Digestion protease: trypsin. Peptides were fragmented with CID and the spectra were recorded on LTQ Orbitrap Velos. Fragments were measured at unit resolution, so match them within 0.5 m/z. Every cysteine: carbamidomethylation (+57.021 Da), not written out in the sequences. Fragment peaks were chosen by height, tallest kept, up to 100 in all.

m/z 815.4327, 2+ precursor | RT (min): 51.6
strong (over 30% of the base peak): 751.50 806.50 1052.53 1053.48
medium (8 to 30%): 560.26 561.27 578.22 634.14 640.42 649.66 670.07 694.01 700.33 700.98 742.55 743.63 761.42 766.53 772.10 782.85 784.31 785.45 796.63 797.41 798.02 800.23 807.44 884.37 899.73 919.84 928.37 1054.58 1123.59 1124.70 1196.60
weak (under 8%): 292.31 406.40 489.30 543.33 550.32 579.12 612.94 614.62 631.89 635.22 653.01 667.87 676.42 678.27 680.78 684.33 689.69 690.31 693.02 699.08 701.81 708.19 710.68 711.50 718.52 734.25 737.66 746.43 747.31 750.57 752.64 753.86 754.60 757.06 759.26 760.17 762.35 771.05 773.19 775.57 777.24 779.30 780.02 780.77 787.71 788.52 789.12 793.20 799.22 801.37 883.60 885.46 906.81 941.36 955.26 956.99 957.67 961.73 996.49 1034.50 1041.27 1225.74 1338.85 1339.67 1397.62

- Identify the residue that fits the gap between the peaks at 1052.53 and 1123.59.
  The distance between the peaks is 71.06, which fits the residue mass of alanine (A), 71.04.

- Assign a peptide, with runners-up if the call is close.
  KYNTAPAHIAETVSK
Confidence: 99%
Competing matches: none close

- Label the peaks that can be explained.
  b2 (292.31) | b4-H2O (489.30) | a5 (550.32) | b5-H2O (560.26) | b5 (578.22) | b5 isotope (579.12) | y6 (634.14) | y13++ (670.07) | b14++ or y14-H2O++ (742.55) | b7 (746.43) | y7 (747.31) | y14++ (751.50) | p-H2O++ (806.50) | y8 (884.37) | y8 isotope (885.46) | b9 (996.49) | y10-H2O (1034.50) | y10 (1052.53) | y10 isotope (1053.48) | y11 (1123.59) | y11 isotope (1124.70) | b11 (1196.60)

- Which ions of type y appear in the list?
  y6, y7, y8, y10, y11, y13 and y14.

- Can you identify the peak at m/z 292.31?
  The peak at m/z 292.31 is assigned to b2, which represents the first 2 residues (KY), charge 1+.

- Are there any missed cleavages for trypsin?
  The enzyme failed to cut after K1, giving a count of 1.